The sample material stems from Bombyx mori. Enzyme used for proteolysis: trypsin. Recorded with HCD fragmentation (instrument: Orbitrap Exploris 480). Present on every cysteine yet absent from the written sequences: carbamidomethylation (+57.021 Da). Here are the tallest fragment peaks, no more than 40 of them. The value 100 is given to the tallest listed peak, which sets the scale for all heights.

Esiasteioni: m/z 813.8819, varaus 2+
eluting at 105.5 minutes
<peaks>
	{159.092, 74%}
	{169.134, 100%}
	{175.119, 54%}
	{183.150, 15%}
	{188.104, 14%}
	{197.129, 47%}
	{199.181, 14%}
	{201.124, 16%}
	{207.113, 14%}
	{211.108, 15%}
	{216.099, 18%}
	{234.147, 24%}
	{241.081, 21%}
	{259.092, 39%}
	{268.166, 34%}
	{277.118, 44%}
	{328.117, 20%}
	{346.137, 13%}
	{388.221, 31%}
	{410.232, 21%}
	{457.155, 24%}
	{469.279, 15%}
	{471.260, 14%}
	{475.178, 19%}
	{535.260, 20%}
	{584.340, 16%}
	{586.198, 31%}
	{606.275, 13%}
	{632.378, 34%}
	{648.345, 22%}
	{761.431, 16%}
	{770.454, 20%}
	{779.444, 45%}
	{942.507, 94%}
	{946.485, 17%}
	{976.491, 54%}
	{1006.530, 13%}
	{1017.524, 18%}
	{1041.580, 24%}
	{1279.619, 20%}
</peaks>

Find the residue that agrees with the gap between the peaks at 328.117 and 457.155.
The match is glutamate (E): gap 129.038, residue mass 129.043.

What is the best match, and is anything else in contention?
(pyro)-QSEEEVYFSASVLR (0.90)

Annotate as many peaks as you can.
[(175.12, "y1"), (632.38, "y6"), (779.44, "y7"), (942.51, "y8"), (1041.58, "y9"), (328.12, "b3"), (457.16, "b4"), (586.20, "b5"), (761.43, "y7-H2O")]

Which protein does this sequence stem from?
Mitochondrial aldehyde dehydrogenase (692889, Q2F5Y9), residues 105 to 118.